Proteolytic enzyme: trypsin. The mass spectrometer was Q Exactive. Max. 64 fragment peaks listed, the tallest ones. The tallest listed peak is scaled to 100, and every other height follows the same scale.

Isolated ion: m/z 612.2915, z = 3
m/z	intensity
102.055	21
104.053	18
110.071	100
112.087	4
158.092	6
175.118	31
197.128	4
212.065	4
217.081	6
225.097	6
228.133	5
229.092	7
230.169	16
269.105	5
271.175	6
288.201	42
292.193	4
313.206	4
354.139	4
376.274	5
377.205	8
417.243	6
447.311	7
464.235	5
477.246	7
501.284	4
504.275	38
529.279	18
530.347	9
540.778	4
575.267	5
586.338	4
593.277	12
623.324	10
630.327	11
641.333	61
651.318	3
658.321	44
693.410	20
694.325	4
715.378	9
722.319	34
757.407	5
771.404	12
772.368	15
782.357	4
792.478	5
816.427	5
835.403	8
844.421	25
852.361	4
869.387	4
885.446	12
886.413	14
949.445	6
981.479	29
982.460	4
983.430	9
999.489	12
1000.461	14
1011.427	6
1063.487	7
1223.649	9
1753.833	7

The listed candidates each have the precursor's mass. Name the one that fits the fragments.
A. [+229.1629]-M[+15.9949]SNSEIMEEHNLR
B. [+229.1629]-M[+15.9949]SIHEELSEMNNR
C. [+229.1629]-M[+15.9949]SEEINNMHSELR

The answer is C, [+229.1629]-M[+15.9949]SEEINNMHSELR. How many b and y ions match? 4 for A, 4 for B and 15 for C.

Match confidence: high, 99%
Marked peaks:
ion	m/z
Imm-H	110.071
y5	641.333
b4-CH4SO	658.321
y2	288.201
y4	504.275
b4	722.319
y1	175.118
Imm-E	102.055
Imm-M	104.053
b3-CH4SO	529.279
intact tag	230.169
y6	772.368
y8	1000.461
y7	886.413
b3	593.277
b6-CH4SO	885.446
b7-CH4SO	999.489
b5-CH4SO	771.404
y5-H2O	623.324
y8-NH3	983.430
b5	835.403
b1	377.205
int. NN	229.092
b7	1063.487
y3	417.243
b6	949.445
y1-NH3	158.092
int. SE	217.081
y2-NH3	271.175
int. HS	225.097
b2	464.235
b3-H2O	575.267
int. IN	228.133
int. MH	269.105
a4	694.325
Imm-R-NH3	112.087
int. HSE	354.139
y7-NH3	869.387